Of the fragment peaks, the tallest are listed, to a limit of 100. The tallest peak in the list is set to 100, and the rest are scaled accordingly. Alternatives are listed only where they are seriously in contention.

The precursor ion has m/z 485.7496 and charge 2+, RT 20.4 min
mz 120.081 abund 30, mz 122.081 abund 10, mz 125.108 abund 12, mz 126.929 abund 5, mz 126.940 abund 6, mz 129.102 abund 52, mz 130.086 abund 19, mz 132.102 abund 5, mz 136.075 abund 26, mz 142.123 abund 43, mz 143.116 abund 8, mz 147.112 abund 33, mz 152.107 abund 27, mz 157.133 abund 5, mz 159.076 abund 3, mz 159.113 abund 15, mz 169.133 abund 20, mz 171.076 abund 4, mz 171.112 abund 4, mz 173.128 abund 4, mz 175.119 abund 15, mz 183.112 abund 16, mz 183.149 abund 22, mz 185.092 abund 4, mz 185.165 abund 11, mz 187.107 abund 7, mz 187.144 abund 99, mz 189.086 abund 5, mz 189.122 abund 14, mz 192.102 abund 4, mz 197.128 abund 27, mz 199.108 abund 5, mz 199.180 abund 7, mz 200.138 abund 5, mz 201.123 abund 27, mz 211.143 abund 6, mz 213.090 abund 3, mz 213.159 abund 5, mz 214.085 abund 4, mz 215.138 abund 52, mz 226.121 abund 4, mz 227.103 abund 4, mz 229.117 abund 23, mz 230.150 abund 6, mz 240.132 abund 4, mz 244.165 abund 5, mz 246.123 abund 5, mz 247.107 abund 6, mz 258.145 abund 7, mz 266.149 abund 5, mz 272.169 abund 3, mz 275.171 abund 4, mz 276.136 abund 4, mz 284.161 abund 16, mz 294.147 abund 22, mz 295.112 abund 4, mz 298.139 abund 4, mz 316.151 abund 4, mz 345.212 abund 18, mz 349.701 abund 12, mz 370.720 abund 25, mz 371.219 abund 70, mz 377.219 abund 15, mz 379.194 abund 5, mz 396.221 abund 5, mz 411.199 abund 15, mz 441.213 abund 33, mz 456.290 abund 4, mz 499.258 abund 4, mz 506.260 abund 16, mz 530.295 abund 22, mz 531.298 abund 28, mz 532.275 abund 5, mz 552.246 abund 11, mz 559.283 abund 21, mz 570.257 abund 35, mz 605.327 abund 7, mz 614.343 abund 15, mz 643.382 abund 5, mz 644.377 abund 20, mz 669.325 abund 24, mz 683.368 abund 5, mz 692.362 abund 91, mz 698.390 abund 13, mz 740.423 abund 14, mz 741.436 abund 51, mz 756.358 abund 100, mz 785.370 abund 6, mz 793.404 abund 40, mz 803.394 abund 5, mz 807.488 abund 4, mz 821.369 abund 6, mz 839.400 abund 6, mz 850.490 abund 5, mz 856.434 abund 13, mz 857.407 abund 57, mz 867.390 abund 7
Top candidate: LTSVEFM(+15.99)K [0.99]
PTMs: oxidation on M7; Explained intensity: 49%; Bonds covered: 7 of 7; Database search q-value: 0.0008; Stretches of unproven order: none
Peaks accounted for:
120.081: immonium F
129.102: y1-18
130.086: y1-17
147.112: y1
187.144: a2
197.128: b2-18
215.138: b2
230.150: y2-64
276.136: y2-18
284.161: b3-18
294.147: y2
298.139: int. SVE-18
316.151: int. SVE
377.219: y3-64
441.213: y3
506.260: y4-64
552.246: y4-18
570.257: y4
605.327: y5-64
669.325: y5
692.362: y6-64
756.358: y6
793.404: y7-64
839.400: y7-18
857.407: y7

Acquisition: Protease used: trypsin. Method used for fragmentation: HCD.